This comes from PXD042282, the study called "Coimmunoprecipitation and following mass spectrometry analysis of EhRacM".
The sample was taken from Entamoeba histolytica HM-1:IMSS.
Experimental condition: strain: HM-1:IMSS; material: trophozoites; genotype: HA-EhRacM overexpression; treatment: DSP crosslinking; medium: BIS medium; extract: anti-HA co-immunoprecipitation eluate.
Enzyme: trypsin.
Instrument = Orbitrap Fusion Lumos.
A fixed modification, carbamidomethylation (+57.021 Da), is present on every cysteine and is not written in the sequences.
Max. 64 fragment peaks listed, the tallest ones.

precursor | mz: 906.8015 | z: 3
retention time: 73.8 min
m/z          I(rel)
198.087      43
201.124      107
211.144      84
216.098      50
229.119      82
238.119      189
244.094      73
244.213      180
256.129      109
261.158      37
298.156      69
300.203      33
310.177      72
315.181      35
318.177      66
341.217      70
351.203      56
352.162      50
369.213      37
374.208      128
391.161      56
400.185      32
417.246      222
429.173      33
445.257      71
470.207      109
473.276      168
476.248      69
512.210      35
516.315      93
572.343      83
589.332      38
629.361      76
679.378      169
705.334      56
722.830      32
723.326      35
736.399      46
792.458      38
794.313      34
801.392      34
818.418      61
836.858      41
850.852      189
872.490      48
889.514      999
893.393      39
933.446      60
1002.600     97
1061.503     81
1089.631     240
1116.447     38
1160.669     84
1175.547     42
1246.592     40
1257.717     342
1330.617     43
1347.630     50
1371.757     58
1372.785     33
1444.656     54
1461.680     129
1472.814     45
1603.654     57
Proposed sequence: WKNEFIDGANATNPASIPIYVVGNK (very high, 99%)
Monoisotopic mass: 2717.3813 Da | Cleavages seen: 19 of 24 | Species: Entamoeba histolytica | Neutral mass: 2717.383 Da
Explained peaks: 198.087 internal TN-H2O; 201.124 internal SI; 211.144 internal IP; 216.098 internal TN; 229.119 internal ID; 238.119 internal PAS-H2O; 244.094 internal NE; 256.129 internal PAS; 261.158 y2; 298.156 b2-NH3; 315.181 b2; 318.177 y3; 369.213 internal PASI; 374.208 internal PIY; 391.161 internal NEF; 417.246 y4; 445.257 y8²⁺; 473.276 internal PIYV; 516.315 y5; 572.343 internal PIYVV; 629.361 y12²⁺; 679.378 y6; 705.334 b5; 722.830 b13-NH3²⁺; 723.326 b13-NH3²⁺ iso1; 792.458 y7; 801.392 b6-NH3; 818.418 b6; 872.490 y8-NH3; 889.514 y8; 933.446 b7; 1002.600 y9; 1061.503 b9; 1089.631 y10; 1160.669 y11; 1175.547 b10; 1246.592 b11; 1257.717 y12; 1330.617 b12-NH3; 1347.630 b12; 1371.757 y13; 1444.656 b13-NH3; 1461.680 b13; 1472.814 y14